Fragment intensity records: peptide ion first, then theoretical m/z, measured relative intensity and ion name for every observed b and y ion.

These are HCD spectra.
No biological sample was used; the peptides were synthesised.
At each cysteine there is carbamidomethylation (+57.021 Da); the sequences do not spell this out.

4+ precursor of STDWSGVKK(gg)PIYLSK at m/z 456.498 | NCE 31
    147.11[25] (y(1))
    189.09[41] (b(2))
    234.14[59] (y(2))
    255.65[3] (y(4)++)
    304.11[6] (b(3))
    347.23[35] (y(3))
    360.72[7] (y(6)++)
    481.79[4] (y(7)++)
    510.29[67] (y(4))
    545.83[20] (y(8)++)
    595.37[18] (y(9)++)
    623.38[7] (y(5))
    623.88[36] (y(10)++)
    667.40[100] (y(11)++)
    720.43[43] (y(6))
    760.44[21] (y(12)++)
    817.95[6] (y(13)++)
    962.57[8] (y(7))
    1090.66[4] (y(8))

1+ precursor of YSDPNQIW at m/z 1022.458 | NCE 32
    205.10[28] (y(1))
    366.13[28] (b(3))
    577.23[38] (b(5))
    657.34[34] (y(5))
    705.28[100] (b(6))
    772.36[11] (y(6))
    818.37[47] (b(7))

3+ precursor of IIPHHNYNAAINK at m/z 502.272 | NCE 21
    227.18[14] (b(2))
    522.76[2] (y(9)++)
    591.29[2] (y(10)++)
    630.36[1] (y(6))
    639.82[100] (y(11)++)
    696.36[2] (y(12)++)
    1044.52[2] (y(9))

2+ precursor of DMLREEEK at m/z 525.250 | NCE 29
    147.11[45] (y(1))
    247.07[18] (b(2))
    276.16[52] (y(2))
    360.16[1] (b(3))
    402.22[9] (y(6)++)
    405.20[5] (y(3))
    452.20[1] (b(7)++)
    467.74[88] (y(7)++)
    534.24[5] (y(4))
    645.30[15] (b(5))
    690.34[10] (y(5))
    774.35[100] (b(6))
    803.43[24] (y(6))
    903.39[79] (b(7))

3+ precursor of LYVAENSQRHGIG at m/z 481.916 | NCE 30
    189.12[1] (y(2))
    246.14[1] (y(3))
    277.15[31] (b(2))
    376.22[2] (b(3))
    377.70[2] (y(7)++)
    383.20[8] (y(4))
    434.72[13] (y(8)++)
    499.24[20] (y(9)++)
    534.76[70] (y(10)++)
    539.30[7] (y(5))
    584.30[100] (y(11)++)
    628.31[4] (b(11)++)
    665.83[33] (y(12)++)
    667.36[6] (y(6))
    754.40[10] (y(7))
    868.44[13] (y(8))
    997.48[10] (y(9))
    1068.52[12] (y(10))

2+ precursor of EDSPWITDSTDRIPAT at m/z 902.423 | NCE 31
    120.07[1] (y(1))
    191.10[4] (y(2))
    245.08[9] (b(2))
    288.16[78] (y(3))
    332.11[7] (b(3))
    401.24[5] (y(4))
    429.16[7] (b(4))
    557.34[15] (y(5))
    615.24[18] (b(5))
    672.37[7] (y(6))
    728.33[11] (b(6))
    736.87[15] (y(13)++)
    773.42[9] (y(7))
    780.39[1] (y(14)++)
    829.37[2] (b(7))
    860.45[31] (y(8))
    975.47[30] (y(9))
    1076.52[100] (y(10))
    1189.61[40] (y(11))
    1375.69[11] (y(12))
    1403.61[10] (b(12))
    1472.74[6] (y(13))
    1516.69[10] (b(13))

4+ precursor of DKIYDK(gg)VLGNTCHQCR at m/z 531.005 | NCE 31
    175.12[4] (y(1))
    244.13[10] (b(2))
    300.64[1] (y(4)++)
    335.15[5] (y(2))
    357.21[10] (b(3))
    380.65[3] (y(5)++)
    382.50[3] (y(9)+++)
    431.18[6] (y(6)++)
    439.22[2] (b(6)++)
    463.21[7] (y(3))
    488.20[11] (y(7)++)
    488.76[3] (b(7)++)
    496.24[5] (y(11)+++)
    516.71[59] (y(8)++)
    520.28[5] (b(4))
    534.58[2] (y(12)+++)
    573.25[100] (y(9)++)
    588.93[8] (y(13)+++)
    600.27[10] (y(4))
    622.78[20] (y(10)++)
    635.30[8] (b(5))
    760.30[8] (y(5))
    801.37[4] (y(12)++)
    861.35[4] (y(6))
    877.44[6] (b(6))
    882.90[2] (y(13)++)
    975.39[2] (y(7))
    976.51[5] (b(7))
    1032.41[4] (y(8))

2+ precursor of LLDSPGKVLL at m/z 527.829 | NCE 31
    132.10[47] (y(1))
    227.18[91] (b(2))
    245.19[18] (y(2))
    342.20[33] (b(3))
    405.74[29] (b(8)++)
    462.28[18] (b(9)++)
    626.42[96] (y(6))
    711.40[25] (b(7))
    713.46[56] (y(7))
    810.47[100] (b(8))
    828.48[90] (y(8))
    923.56[24] (b(9))
    941.57[35] (y(9))

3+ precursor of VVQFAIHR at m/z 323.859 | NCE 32
    156.59[5] (y(2)++)
    175.12[100] (y(1))
    199.14[5] (b(2))
    213.13[4] (y(3)++)
    312.18[55] (y(2))
    322.19[18] (y(5)++)
    327.20[5] (b(3))
    425.26[28] (y(3))
    496.30[61] (y(4))
    643.37[48] (y(5))
    771.43[5] (y(6))

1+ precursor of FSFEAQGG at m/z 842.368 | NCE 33
    133.06[41] (y(2))
    235.11[100] (b(2))
    261.12[88] (y(3))
    332.16[36] (y(4))
    382.18[41] (b(3))
    511.22[42] (b(4))
    582.26[37] (b(5))

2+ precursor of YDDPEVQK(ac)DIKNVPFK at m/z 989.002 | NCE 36
    147.11[26] (y(1))
    279.10[13] (b(2))
    294.18[29] (y(2))
    391.23[100] (y(3))
    394.12[32] (b(3))
    490.30[14] (y(4))
    491.18[4] (b(4))
    604.35[12] (y(5))
    620.22[18] (b(5))
    719.29[11] (b(6))
    732.44[17] (y(6))
    792.44[12] (y(13)++)
    845.52[13] (y(7))
    847.35[4] (b(7))
    960.55[18] (y(8))
    1130.66[16] (y(9))
    1258.72[10] (y(10))

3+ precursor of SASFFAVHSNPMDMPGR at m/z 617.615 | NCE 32
    159.08[89] (b(2))
    165.10[2] (y(3)++)
    175.12[8] (y(1))
    232.14[2] (y(2))
    246.11[28] (b(3))
    288.13[5] (y(5)++)
    329.19[44] (y(3))
    393.18[3] (b(4))
    402.18[27] (y(7)++)
    459.20[1] (y(8)++)
    460.23[100] (y(4))
    540.25[2] (b(5))
    571.25[60] (y(10)++)
    575.26[57] (y(5))
    611.28[2] (b(6))
    620.78[15] (y(11)++)
    638.79[3] (b(12)++)
    656.30[31] (y(12)++)
    706.30[16] (y(6))
    729.83[52] (y(13)++)
    803.35[83] (y(7))
    838.86[7] (b(16)++)
    846.88[35] (y(15)++)
    882.40[3] (y(16)++)
    917.40[24] (y(8))
    934.44[1] (b(9))
    1004.43[49] (y(9))
    1048.48[6] (b(10))
    1141.49[33] (y(10))
    1240.56[7] (y(11))
    1311.59[4] (y(12))

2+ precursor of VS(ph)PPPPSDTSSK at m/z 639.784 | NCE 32
    147.11[3] (y(1))
    234.14[2] (y(2))
    267.07[3] (b(2))
    409.70[8] (y(8)++)
    422.22[6] (y(4))
    458.22[12] (y(9)++)
    506.75[23] (y(10)++)
    721.34[9] (y(7))
    818.39[43] (y(8))
    915.44[100] (y(9))
    1012.49[5] (y(10))